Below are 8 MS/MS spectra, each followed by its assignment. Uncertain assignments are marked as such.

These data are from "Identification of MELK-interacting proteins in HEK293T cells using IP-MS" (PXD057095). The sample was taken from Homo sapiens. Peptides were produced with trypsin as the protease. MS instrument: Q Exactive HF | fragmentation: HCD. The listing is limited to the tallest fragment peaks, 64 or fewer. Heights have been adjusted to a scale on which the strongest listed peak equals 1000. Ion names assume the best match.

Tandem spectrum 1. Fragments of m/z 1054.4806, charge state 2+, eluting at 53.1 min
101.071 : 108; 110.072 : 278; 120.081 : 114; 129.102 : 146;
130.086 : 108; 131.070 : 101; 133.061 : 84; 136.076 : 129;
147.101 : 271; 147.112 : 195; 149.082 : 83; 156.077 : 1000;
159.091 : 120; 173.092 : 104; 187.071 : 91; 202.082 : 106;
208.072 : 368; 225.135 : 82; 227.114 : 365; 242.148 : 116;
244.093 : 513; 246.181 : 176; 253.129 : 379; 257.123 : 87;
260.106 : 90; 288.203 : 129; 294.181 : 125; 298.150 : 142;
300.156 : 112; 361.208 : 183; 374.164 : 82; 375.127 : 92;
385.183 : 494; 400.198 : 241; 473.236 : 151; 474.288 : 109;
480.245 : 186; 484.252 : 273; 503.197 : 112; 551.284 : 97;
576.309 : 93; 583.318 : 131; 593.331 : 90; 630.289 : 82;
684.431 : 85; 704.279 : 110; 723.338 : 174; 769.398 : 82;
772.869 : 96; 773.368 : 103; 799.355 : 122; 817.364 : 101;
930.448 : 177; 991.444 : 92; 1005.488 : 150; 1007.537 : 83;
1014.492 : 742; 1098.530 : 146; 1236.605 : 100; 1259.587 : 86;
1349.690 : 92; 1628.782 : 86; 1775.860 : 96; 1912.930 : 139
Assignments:
| m/z | ion |
|---|---|
| 147.112 | y1 |
| 294.181 | y2 |
| 551.284 | y4 |
| 173.092 | b2 |
| 374.164 | b4 |
| 473.236 | b5 |
| 129.102 | y1-H2O |
| 130.086 | y1-NH3 |
| 101.071 | imm Q |
| 120.081 | imm F |
Best hit: ATSNVFAM(+15.99)FDQSQ(+0.98)IQEFK (prob. 0.25); alternatively ATSNVFAM(+15.99)FDQ(+0.98)SQIQEFK (prob. 0.25); alternatively ATSNVFAM(+15.99)FDQSQIQEFK with an M+1 precursor (prob. 0.05)

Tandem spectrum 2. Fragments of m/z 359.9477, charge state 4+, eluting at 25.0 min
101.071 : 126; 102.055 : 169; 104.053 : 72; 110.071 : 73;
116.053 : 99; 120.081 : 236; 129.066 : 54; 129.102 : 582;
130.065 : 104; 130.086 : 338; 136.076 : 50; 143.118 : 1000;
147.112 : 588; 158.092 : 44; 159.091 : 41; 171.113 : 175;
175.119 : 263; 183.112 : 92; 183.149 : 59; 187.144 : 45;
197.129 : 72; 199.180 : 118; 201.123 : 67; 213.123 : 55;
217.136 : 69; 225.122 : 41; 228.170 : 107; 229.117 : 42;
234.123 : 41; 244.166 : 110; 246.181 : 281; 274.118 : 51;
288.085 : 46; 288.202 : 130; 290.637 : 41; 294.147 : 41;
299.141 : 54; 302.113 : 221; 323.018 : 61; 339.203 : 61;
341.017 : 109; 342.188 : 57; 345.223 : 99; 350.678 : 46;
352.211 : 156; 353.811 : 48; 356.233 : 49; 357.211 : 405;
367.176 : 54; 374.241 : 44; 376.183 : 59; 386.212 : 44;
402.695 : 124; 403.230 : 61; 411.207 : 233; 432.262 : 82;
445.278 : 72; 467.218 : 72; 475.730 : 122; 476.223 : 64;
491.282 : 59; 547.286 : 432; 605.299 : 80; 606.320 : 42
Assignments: nothing assigned
Best hit: not identified

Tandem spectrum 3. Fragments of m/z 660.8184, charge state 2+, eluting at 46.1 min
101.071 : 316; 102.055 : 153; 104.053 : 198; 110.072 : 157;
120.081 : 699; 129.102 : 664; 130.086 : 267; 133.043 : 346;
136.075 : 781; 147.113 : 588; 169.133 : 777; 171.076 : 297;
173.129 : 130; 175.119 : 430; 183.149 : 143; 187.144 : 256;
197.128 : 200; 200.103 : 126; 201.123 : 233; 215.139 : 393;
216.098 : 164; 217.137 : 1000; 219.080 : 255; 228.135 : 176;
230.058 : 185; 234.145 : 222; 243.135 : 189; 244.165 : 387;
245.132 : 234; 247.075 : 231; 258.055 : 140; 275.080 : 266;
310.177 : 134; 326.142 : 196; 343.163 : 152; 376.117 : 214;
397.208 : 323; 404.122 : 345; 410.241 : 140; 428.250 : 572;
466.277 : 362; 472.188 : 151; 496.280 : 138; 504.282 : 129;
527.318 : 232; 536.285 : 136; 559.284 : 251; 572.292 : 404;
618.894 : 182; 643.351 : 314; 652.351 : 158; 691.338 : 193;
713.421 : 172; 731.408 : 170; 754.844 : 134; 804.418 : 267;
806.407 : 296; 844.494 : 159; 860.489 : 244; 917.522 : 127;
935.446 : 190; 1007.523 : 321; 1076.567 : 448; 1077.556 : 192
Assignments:
| m/z | ion |
|---|---|
| 147.113 | y1 |
| 691.338 | y5 |
| 804.418 | y6 |
| 275.080 | b2 |
| 404.122 | b3 |
| 129.102 | y1-H2O |
| 130.086 | y1-NH3 |
| 559.284 | y4-H2O |
| 572.292 | y9-NH3(2+) |
| 258.055 | b2-NH3 |
| 133.043 | a1 |
| 102.055 | imm E |
Best hit: C(+57.02)NEIINW(+15.99)LDK (prob. 0.70)

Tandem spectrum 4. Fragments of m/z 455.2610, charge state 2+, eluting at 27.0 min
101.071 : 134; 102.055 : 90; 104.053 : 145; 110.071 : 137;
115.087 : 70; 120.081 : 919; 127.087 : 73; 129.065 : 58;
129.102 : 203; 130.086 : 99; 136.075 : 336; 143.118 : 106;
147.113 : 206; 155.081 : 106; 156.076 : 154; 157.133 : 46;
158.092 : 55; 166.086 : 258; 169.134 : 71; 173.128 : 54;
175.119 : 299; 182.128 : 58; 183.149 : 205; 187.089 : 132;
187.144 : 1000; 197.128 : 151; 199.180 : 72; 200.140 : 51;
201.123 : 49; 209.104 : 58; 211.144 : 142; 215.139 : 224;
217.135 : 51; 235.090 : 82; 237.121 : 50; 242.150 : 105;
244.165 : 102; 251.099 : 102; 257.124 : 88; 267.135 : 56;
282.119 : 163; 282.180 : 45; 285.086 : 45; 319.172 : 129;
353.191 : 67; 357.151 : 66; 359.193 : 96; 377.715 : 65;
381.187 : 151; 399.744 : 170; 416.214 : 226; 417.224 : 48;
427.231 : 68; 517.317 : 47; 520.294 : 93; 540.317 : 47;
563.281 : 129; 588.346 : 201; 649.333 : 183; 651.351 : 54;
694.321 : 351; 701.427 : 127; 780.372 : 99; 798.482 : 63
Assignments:
| m/z | ion |
|---|---|
| 156.076 | y1 |
| 257.124 | y2 |
| 427.231 | y4 |
| 129.065 | b2 |
| 242.150 | b3 |
| 540.317 | b6 |
| 651.351 | y6-NH3 |
| 101.071 | a2 |
| 110.071 | imm H |
Best hit: GAIQLGITH (prob. 0.85)
Elemental formula: C40H68N12O12; Precursor error: -0.6 ppm; Peptide ends: one end was not made by the enzyme

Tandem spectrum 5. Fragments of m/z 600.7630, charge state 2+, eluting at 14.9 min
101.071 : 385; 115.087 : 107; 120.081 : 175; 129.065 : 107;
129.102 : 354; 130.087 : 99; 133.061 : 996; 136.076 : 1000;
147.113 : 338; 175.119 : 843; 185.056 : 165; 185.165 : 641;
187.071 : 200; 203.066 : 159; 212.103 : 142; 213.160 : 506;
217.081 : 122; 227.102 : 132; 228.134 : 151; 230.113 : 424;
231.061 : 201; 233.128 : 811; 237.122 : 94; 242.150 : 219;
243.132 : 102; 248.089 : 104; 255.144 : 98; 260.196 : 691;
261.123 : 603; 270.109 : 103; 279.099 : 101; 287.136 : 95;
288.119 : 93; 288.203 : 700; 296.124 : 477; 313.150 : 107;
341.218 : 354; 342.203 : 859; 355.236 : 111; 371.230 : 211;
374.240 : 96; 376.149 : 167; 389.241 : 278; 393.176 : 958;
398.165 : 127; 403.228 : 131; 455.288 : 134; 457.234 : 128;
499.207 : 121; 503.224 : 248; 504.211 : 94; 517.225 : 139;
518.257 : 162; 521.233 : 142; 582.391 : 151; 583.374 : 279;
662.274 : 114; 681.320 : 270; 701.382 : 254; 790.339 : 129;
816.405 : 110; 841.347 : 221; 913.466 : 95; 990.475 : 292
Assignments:
| m/z | ion |
|---|---|
| 133.061 | y1 |
| 296.124 | y2 |
| 393.176 | y3 |
| 521.233 | y4 |
| 187.071 | b2 |
| 288.119 | b3 |
| 517.225 | b5 |
| 279.099 | y2-NH3 |
| 376.149 | y3-NH3 |
| 503.224 | y4-H2O |
| 504.211 | y4-NH3 |
| 270.109 | b3-H2O |
| 398.165 | b4-H2O |
| 662.274 | b6-H2O |
| 790.339 | b7-H2O |
| 101.071 | imm Q |
| 136.076 | imm Y |
Best hit: ADTQTYQPYN (prob. 0.99)
Elemental formula: C52H73N13O20; Precursor error: +1.6 ppm; Peptide ends: one end was not made by the enzyme

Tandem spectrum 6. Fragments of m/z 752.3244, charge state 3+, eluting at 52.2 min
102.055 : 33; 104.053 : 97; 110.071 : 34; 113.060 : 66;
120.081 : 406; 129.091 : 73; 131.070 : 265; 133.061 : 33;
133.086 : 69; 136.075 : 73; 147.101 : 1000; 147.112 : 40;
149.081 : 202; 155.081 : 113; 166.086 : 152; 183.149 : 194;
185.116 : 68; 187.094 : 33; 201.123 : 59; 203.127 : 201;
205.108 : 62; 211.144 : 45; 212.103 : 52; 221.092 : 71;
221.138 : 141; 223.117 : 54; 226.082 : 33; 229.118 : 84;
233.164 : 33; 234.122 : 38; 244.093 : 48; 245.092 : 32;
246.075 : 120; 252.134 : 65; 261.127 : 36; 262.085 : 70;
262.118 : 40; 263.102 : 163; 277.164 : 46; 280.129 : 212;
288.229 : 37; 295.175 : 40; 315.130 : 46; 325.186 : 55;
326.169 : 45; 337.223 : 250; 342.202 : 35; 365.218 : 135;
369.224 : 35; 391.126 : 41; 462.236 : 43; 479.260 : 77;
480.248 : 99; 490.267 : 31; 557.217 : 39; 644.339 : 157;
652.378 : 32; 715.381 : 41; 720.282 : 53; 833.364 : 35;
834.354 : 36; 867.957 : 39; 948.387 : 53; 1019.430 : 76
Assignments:
| m/z | ion |
|---|---|
| 166.086 | y1 |
| 280.129 | y2 |
| 490.267 | y4 |
| 644.339 | y6 |
| 715.381 | y7 |
| 212.103 | b2 |
| 557.217 | b5 |
| 720.282 | b6 |
| 833.364 | b7 |
| 948.387 | b8 |
| 1019.430 | b9 |
| 262.118 | y2-H2O |
| 263.102 | y2-NH3 |
| 252.134 | PGP internal |
| 315.130 | NEA internal |
| 325.186 | PIN internal |
| 365.218 | PGPI internal |
| 479.260 | PGPIN internal |
| 102.055 | imm E |
| 104.053 | imm M |
| 120.081 | imm F |
| 136.075 | imm Y |
Best hit: NPTDEYLDAM(+15.99)MNEAPGPINF (prob. 0.50); alternatively NPTDEYLDAMM(+15.99)NEAPGPINF (prob. 0.50)

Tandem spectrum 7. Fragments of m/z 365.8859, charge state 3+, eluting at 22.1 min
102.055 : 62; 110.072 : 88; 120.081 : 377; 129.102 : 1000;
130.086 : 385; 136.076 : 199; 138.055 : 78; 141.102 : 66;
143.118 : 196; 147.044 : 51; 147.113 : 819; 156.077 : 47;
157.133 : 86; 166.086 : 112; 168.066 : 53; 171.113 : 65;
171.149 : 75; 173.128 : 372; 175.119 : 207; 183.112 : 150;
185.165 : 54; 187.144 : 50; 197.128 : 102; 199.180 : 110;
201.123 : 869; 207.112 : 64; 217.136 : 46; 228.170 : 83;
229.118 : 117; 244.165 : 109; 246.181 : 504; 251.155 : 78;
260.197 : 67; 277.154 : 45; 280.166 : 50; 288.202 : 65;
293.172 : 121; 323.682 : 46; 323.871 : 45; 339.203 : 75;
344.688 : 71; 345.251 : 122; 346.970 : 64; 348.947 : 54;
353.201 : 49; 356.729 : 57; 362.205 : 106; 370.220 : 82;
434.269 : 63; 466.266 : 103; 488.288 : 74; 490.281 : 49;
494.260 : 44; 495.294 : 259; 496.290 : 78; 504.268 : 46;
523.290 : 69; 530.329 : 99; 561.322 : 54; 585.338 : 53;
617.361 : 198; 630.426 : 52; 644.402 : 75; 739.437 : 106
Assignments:
| m/z | ion |
|---|---|
| 147.113 | y1 |
| 246.181 | y2 |
| 345.251 | y3 |
| 173.128 | y3(2+) |
| 739.437 | y7 |
| 370.220 | y7(2+) |
| 434.269 | y8(2+) |
| 229.118 | b2 |
| 129.102 | y1-H2O |
| 130.086 | y1-NH3 |
| 228.170 | y2-H2O |
| 339.203 | b3-H2O |
| 523.290 | b5-H2O |
| 466.266 | b9-H2O(2+) |
| 201.123 | a2 |
| 494.260 | PSN(-17.03)IV internal |
Best hit: DLKPSN(-17.03)IVVK (prob. 0.60)

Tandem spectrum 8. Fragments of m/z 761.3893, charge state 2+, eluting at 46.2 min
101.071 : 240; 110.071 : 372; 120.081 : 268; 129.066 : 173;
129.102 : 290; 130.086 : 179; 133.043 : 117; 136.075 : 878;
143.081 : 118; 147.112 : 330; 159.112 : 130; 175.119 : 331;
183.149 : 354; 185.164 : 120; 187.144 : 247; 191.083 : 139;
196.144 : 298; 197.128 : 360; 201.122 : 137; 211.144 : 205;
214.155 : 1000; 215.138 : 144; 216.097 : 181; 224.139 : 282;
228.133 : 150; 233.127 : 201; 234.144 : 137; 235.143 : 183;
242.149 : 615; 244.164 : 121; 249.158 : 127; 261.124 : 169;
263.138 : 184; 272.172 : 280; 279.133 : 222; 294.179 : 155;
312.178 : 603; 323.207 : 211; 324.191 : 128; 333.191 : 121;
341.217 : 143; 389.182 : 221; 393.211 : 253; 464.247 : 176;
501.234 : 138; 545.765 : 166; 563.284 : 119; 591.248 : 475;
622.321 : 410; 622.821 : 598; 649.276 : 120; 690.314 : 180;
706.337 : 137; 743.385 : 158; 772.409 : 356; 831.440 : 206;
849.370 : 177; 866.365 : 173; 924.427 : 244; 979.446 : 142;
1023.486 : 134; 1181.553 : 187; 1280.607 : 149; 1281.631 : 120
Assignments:
| m/z | ion |
|---|---|
| 591.248 | y5 |
| 690.314 | y6 |
| 924.427 | y8 |
| 1023.486 | y9 |
| 1181.553 | y11 |
| 1280.607 | y12 |
| 242.149 | b2 |
| 341.217 | b3 |
| 224.139 | b2-H2O |
| 323.207 | b3-H2O |
| 324.191 | b3-NH3 |
| 101.071 | a1 |
| 214.155 | a2 |
| 110.071 | imm H |
| 136.075 | imm Y |
Best hit: QIVSAVAYVHSQGY (prob. 0.75)